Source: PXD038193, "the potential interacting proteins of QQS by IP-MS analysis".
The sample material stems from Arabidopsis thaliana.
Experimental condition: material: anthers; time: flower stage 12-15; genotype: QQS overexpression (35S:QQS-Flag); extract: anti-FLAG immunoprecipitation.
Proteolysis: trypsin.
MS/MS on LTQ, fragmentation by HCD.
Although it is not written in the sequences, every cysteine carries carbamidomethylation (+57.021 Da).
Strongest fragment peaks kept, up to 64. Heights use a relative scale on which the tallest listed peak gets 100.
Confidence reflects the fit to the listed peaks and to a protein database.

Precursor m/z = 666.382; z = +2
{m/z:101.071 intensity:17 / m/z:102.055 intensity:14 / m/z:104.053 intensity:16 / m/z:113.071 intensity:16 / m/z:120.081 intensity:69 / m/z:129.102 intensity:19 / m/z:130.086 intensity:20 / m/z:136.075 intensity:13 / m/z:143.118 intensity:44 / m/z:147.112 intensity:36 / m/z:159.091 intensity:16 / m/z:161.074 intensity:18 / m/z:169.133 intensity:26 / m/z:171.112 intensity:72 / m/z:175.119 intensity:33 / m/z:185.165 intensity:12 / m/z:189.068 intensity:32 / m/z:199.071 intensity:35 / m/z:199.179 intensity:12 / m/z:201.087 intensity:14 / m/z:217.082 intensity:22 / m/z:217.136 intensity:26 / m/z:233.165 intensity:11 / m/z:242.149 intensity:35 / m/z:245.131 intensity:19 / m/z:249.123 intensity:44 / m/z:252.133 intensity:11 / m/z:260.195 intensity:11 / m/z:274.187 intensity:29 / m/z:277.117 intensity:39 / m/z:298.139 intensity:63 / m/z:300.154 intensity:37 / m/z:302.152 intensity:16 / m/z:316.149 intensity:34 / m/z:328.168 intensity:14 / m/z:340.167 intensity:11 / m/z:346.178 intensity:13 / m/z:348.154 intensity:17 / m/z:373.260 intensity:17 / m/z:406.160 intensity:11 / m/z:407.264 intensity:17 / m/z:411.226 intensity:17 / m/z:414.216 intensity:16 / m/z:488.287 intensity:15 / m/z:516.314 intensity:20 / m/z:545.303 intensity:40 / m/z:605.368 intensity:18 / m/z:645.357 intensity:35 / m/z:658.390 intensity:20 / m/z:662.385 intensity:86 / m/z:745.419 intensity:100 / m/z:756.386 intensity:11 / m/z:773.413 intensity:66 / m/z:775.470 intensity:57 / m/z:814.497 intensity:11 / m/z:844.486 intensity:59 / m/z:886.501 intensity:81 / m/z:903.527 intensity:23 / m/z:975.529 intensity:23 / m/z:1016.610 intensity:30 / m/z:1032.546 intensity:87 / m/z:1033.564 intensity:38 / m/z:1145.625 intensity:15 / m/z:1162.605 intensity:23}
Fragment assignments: 147.112 is y1 +K, 260.195 is y2 +I, 407.264 is y3 +F, 605.368 is y5 +PT, 662.385 is y6 +G, 775.470 is y7 +L, 903.527 is y8 +Q, 1016.610 is y9 +L, 217.082 is b2 +ES, 316.149 is b3 +V, 129.102 is y1-H2O, 130.086 is y1-NH3, 645.357 is y6-NH3, 886.501 is y8-NH3, 199.071 is b2-H2O, 298.139 is b3-H2O, 411.226 is b4-H2O, 102.055 is a1, 346.178 is internal PTF, 101.071 is imm. Q, 120.081 is imm. F
Likeliest peptide: ESVLQLGPTFIK, very strong, 99%
Modified residues: none
Chemical formula: C62H102N14O18
Intensity explained: 37%
Backbone bonds with an ion: 9 of 11
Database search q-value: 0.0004
Precursor neutral mass: 1330.749 Da
Order not fixed by the main ion series: E1-S2, P8-T9
Apparently also in the isolation window: VAEFLQELEVR (2+, m/z 666.86): 171.112 is b2, 175.119 is y1, 274.187 is y2, 300.154 is b3, 516.314 is y4, 773.413 is y6, 1033.564 is y8, 1162.605 is y9